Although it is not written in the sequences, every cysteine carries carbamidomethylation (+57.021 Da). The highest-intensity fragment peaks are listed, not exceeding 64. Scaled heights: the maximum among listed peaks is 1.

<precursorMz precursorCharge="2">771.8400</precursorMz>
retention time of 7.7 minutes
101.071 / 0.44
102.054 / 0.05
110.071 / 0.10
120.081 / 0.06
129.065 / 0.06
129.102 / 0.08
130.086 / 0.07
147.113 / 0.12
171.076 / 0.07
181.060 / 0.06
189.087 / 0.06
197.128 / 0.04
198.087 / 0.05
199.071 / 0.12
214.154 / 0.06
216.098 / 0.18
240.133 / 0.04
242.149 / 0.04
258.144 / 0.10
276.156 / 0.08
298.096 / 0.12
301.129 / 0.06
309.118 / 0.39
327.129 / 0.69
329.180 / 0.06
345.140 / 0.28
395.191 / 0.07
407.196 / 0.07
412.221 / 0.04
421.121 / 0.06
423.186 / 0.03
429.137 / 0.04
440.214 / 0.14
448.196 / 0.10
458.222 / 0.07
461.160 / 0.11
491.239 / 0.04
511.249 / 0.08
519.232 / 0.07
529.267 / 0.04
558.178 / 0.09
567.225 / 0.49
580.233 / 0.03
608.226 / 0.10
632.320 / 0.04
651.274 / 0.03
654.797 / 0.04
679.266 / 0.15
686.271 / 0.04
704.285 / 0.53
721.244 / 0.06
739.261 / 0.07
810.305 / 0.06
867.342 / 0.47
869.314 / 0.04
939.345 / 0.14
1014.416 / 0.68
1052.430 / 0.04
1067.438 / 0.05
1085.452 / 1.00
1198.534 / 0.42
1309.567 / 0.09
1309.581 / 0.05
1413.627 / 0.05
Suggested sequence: ESQLAFYHCMEK (99%)
Modifications: only the fixed ones
Formula: C67H99N17O21S2
Theoretical neutral mass: 1541.6643 Da
Intensity explained: 82%
Backbone bonds with an ion: 10 of 11
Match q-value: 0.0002
Residues whose order the peaks leave open: S2-Q3
Ion assignments: y1 at 147.113, y2 at 276.156, y3 at 407.196, y4 at 567.225, y5 at 704.285, y6 at 867.342, y7 at 1014.416, y8 at 1085.452, y9 at 1198.534, y11 at 1413.627, b3 at 345.140, b4 at 458.222, y1-H2O at 129.102, y1-NH3 at 130.086, y2-H2O at 258.144, y5-H2O at 686.271, y8-H2O at 1067.438, y10-NH3 at 1309.567, y10-H2O++ at 654.797, b2-H2O at 199.071, b3-H2O at 327.129, b4-H2O at 440.214, b5-H2O at 511.249, a1 at 102.054, a2 at 189.087, int. SQ-H2O at 198.087, int. QL-CO at 214.154, int. SQ at 216.098, int. QL at 242.149, int. HC at 298.096, int. YH at 301.129, int. SQL at 329.180, int. CME at 421.121, int. HCM at 429.137, int. FYH at 448.196, int. YHC at 461.160, int. AFYH at 519.232, int. HCME at 558.178, int. FYHC at 608.226, imm. Q at 101.071, imm. H at 110.071, imm. F at 120.081

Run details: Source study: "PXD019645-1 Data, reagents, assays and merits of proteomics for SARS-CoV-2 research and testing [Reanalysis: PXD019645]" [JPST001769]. Digestion of the proteins employed trypsin. Spectra were acquired on Orbitrap Fusion Lumos.